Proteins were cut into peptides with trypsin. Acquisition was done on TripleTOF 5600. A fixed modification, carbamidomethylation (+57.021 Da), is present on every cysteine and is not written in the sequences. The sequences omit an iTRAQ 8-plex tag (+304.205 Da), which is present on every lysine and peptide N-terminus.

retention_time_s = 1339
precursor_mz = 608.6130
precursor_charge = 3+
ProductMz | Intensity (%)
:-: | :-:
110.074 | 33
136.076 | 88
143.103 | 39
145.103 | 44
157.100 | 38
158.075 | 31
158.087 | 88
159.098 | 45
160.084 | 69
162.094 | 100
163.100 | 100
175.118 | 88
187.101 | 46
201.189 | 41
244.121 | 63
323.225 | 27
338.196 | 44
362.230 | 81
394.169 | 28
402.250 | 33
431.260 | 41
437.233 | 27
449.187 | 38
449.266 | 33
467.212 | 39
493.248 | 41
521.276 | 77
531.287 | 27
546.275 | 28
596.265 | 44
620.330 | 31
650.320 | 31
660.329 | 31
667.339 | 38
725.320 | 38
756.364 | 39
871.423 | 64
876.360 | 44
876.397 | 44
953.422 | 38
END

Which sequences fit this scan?
GSYGSDVEEEEYR [99%]

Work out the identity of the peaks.
175.118 (y1); 596.265 (y4); 725.320 (y5); 953.422 (y7); 362.230 (b1); 449.266 (b2); 871.423 (b6); 431.260 (b2-H2O); 136.076 (immonium Y)

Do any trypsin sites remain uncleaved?
None present.

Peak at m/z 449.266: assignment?
At m/z 449.266: b2, corresponding to the first 2 residues (GS), charge 1+.

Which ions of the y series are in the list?
y1, y4, y5 and y7.